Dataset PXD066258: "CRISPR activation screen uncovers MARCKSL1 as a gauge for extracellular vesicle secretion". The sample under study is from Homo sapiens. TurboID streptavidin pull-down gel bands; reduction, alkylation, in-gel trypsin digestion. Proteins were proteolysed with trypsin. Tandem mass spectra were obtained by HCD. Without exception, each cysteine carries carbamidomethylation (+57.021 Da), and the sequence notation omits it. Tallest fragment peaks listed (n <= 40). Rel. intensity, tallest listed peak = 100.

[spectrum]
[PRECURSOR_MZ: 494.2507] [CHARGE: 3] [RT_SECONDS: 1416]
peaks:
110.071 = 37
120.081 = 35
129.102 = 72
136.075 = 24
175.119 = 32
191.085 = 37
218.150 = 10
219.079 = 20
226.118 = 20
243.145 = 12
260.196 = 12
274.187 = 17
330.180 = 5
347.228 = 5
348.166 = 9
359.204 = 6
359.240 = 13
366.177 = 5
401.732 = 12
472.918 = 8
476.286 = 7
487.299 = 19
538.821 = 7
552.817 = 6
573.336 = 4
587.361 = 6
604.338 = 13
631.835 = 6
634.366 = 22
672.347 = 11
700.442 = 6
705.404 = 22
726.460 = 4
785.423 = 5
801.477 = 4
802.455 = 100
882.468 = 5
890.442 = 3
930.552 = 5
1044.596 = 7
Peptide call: M(+15.99)ASMNKPAFQAIR
Match probability: 0.99
PTMs: oxidation on M1; Intensity explained: 54%; Bond coverage: 9 of 12; Species: Homo sapiens; Observed mass: 1479.730 Da; Residues whose order the peaks leave open: M1-A2, S3-M4, A11-I12
Labelled peaks: 175.119 [y1 +R] | 359.240 [y3 +AI] | 487.299 [y4 +Q] | 634.366 [y5 +F] | 705.404 [y6 +A] | 802.455 [y7 +P] | 401.732 [y7^2] | 930.552 [y8 +K] | 1044.596 [y9 +N] | 631.835 [y11^2 +SM] | 219.079 [b2 +M(+15.99)A] | 785.423 [y7-NH3] | 191.085 [a2] | 472.918 [p-CH4SO^3] | 243.145 [int(NK)] | 120.081 [imm(F)]